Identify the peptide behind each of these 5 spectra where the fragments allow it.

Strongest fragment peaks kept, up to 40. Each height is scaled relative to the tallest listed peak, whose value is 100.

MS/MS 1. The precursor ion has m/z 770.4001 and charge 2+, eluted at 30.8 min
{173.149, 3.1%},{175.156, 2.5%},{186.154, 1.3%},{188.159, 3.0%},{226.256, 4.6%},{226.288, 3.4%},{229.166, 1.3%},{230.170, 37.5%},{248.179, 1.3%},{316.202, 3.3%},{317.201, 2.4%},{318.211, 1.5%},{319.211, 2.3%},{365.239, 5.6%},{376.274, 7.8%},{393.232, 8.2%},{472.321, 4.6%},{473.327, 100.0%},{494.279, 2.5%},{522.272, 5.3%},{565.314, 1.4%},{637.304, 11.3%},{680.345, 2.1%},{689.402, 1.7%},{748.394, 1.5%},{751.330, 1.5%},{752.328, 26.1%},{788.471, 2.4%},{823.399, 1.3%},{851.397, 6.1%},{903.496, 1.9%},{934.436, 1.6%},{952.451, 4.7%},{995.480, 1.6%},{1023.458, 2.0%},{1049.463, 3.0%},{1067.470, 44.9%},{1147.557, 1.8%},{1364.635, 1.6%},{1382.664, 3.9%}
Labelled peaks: intact tag 230.170; a1 365.239; y1 376.274; b1 393.232; y2 473.327; a2 494.279; b2 522.272; b3 637.304; y4 689.402; b4 752.328; y5 788.471; a5 823.399; b5 851.397; y6 903.496; b6-H2O 934.436; b6 952.451; b7-H2O 1049.463; b7 1067.470; y8 1147.557
Rank 1: (+229.16)-YEDDVTDPK(+229.16)
Confidence: near certain
Close rivals: none close
Bonds covered: 8 of 8
Residues whose order the peaks leave open: none

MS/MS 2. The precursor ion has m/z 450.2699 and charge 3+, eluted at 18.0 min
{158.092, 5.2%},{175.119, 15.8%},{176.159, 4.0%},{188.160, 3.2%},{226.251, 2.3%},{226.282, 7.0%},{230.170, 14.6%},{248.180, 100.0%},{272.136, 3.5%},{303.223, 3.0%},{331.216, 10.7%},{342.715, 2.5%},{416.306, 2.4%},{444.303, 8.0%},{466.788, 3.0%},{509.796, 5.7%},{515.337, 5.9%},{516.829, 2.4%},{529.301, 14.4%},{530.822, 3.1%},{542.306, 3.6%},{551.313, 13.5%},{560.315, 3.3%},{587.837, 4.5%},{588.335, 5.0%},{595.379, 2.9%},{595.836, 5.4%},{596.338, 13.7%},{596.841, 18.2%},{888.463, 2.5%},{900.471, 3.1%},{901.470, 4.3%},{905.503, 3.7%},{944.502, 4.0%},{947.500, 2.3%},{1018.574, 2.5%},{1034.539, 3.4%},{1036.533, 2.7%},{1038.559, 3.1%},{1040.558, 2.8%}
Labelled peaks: y1-NH3 158.092; y1 175.119; intact tag 230.170; a1 303.223; b1 331.216; a2 416.306; b2 444.303; y8++ 509.796; b8++ 587.837; b8++ iso1 588.335; y7-NH3 888.463; y7 905.503; b7 1018.574
Rank 1: (+229.16)-TILM(+15.99)VTNRR
Confidence: toss-up
Close rivals: none close

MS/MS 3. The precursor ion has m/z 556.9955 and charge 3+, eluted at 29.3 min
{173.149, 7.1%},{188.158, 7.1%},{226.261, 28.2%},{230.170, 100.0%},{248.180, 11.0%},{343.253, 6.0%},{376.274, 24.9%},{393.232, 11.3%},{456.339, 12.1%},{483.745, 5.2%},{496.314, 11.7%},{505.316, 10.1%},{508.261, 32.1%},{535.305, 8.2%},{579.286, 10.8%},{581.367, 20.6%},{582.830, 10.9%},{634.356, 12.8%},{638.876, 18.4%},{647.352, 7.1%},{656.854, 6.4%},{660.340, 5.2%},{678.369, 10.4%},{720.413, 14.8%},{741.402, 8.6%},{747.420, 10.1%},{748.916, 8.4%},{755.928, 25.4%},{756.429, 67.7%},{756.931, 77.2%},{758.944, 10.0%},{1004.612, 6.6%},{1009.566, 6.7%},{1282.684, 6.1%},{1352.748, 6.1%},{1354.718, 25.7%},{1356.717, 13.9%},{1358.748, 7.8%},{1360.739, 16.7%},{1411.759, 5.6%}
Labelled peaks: intact tag 230.170; y1 376.274; b1 393.232; y4++ 496.314; y2 505.316; b2 508.261; b3 579.286; y6++ 581.367; b6++ 582.830; y3 634.356; y7++ 638.876; b7++ 647.352; b4 678.369
Rank 1: (+229.16)-YDAVK(+229.16)EEK(+229.16)
Confidence: near certain
Close rivals: none close
Bonds covered: 7 of 7
Residues whose order the peaks leave open: none

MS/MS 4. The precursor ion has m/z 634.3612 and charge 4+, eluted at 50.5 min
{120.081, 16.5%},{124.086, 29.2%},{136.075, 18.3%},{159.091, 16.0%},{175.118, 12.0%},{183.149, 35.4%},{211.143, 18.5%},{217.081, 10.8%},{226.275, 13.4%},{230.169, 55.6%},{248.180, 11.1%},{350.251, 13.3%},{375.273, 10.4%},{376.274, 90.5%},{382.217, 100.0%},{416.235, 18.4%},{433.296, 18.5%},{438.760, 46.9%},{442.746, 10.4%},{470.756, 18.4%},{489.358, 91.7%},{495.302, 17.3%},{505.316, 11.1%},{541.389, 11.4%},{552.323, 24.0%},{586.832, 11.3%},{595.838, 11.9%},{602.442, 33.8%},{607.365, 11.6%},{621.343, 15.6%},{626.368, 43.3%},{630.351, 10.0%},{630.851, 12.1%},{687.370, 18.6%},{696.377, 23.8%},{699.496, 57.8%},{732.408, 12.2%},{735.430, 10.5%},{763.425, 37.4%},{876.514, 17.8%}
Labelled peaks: int. PL-CO 183.149; int. PL 211.143; int. TD 217.081; intact tag 230.169; y4++ 350.251; y1 376.274; b5++ 382.217; b2 416.235; b6++ 438.760; y2 489.358; b7++ 495.302; b8++ 552.323; b9-H2O++ 586.832; b9++ 595.838; y3 602.442; b4 626.368; b10-H2O++ 630.351; b10-H2O++ iso1 630.851; b11-H2O++ 687.370; b11++ 696.377; y4 699.496; a5 735.430; b5 763.425; b6 876.514
Rank 1: (+229.16)-GEPLHIINSSNVTDEPLLK(+229.16)
Confidence: near certain
Close rivals: none close
Bonds covered: 12 of 18
Residues whose order the peaks leave open: G1-E2, P3-L4, S10-N11, V12-E15

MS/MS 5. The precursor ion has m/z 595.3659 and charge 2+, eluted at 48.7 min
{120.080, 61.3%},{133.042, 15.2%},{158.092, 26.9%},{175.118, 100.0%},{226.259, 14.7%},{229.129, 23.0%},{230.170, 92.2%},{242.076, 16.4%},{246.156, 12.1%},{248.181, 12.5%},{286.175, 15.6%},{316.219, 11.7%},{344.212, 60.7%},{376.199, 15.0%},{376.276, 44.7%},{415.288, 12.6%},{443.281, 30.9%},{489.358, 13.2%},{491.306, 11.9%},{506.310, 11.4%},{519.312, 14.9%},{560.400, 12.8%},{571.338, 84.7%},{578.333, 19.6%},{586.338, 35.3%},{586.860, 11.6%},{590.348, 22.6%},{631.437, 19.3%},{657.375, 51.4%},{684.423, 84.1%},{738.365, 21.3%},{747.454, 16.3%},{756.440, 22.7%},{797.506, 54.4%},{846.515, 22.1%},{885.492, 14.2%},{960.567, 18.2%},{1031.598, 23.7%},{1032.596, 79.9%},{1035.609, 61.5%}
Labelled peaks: imm(F) 120.080; y1-NH3 158.092; y1 175.118; y2-NH3 229.129; intact tag 230.170; y2 246.156; a1 316.219; b1 344.212; y3-NH3 376.199; a2 415.288; b2 443.281; y4 506.310; b3 571.338; b4 684.423; y6 747.454; b5 797.506; y7 846.515
Rank 1: (+229.16)-NVQLLFAR
Confidence: near certain
Close rivals: none close
Bonds covered: 7 of 7
Residues whose order the peaks leave open: none

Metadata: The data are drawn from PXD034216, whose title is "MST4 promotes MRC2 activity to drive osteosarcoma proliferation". Organism: Homo sapiens. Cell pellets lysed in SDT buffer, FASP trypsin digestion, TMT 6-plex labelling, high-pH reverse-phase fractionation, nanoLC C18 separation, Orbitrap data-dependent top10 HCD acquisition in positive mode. Experimental condition: strain: SaOS-2; material: osteosarcoma cells; tmt mix: MST4 overexpression and empty vector control, three replicates each. Digestion of the proteins employed trypsin. Which instrument and fragmentation? Orbitrap Fusion and HCD.